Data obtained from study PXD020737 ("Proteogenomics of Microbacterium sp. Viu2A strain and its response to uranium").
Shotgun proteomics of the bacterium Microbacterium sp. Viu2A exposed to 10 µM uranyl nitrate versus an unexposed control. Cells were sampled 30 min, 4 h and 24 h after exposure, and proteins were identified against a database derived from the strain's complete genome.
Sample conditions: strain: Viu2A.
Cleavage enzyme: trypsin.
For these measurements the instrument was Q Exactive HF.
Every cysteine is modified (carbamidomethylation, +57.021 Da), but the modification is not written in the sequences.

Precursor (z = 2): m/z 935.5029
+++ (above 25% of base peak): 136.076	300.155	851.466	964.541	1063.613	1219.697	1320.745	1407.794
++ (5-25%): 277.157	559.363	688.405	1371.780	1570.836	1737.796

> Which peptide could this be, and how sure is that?
ADLYSTGVVLYELLTGR - 99%

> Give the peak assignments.
y9 at 1063.61 | y13 at 1407.79 | y11 at 1219.70 | y8 at 964.54 | y12 at 1320.75 | b3 at 300.16 | y7 at 851.47 | imm(Y) at 136.08 | y5 at 559.36 | y6 at 688.41 | y14 at 1570.84

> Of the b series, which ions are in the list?
b3.

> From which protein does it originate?
non-specific serine/threonine protein kinase (RSA3_11680, A0A147F6A3, Microbacterium testaceum), residues 202 to 218; number of other genes with the same peptide: 5.

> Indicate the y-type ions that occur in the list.
y5, y6, y7, y8, y9, y11, y12, y13 and y14.